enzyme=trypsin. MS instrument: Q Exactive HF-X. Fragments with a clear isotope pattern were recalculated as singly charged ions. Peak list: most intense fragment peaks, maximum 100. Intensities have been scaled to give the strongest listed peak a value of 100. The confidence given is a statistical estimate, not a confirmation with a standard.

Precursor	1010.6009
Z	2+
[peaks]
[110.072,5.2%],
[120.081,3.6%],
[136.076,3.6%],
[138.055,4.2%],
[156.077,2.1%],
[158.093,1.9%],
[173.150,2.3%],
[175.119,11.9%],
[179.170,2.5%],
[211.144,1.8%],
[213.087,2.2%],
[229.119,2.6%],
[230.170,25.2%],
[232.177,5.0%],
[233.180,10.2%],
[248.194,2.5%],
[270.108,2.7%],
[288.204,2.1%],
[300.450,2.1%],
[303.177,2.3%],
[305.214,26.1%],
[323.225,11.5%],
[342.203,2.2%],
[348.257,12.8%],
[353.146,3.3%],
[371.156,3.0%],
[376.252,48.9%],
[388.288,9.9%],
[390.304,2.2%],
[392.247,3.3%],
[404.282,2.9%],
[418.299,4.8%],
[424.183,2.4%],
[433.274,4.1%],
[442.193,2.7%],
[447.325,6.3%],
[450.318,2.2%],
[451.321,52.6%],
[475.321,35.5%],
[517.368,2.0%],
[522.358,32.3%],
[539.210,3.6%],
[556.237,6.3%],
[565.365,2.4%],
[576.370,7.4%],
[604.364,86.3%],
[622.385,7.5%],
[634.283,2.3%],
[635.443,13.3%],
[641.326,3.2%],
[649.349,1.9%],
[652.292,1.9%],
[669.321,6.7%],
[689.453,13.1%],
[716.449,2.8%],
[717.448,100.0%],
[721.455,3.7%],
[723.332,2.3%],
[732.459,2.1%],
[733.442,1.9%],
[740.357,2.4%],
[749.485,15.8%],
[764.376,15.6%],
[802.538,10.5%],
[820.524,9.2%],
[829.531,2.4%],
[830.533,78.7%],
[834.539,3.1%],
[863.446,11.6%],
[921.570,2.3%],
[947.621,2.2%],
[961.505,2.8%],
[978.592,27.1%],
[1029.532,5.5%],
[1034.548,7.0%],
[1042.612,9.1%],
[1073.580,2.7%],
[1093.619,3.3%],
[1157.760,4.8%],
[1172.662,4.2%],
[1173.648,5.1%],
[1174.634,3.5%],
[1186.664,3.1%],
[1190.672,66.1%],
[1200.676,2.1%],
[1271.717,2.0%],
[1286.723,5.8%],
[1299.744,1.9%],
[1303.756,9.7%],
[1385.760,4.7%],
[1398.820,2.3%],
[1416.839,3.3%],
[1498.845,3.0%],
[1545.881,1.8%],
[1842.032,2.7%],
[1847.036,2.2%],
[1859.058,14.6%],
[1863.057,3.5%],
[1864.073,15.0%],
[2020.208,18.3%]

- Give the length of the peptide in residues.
  14 amino acid residues.

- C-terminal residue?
  Lysine, i.e. K.

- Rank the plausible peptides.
  - [TMTpro]-AVELLPDGTANLAK[TMTpro] (99%)

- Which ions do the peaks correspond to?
  internal-LP	211.144
internal-PD	213.087
internal-VE	229.119
internal-PDG	270.108
intact tag	305.214
internal-VEL	342.203
a1	348.257
internal-PDGT	371.156
b1	376.252
internal-PDGTA	442.193
a2	447.325
y1	451.321
b2	475.321
y2	522.358
internal-PDGTAN	556.237
a3	576.370
b3	604.364
y3	635.443
a4	689.453
b4	717.448
y4-NH3	732.459
y4	749.485
a5	802.538
y5	820.524
b5	830.533
y6	921.570
y7	978.592
b7	1042.612
y8	1093.619
y9-H2O	1172.662
y9-NH3	1173.648
y9	1190.672
b9	1200.676
b10	1271.717
y10-NH3	1286.723
y10	1303.756
b11	1385.760
y11-H2O	1398.820
y11	1416.839
b12	1498.845
y12	1545.881
precursor	2020.208

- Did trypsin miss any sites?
  No.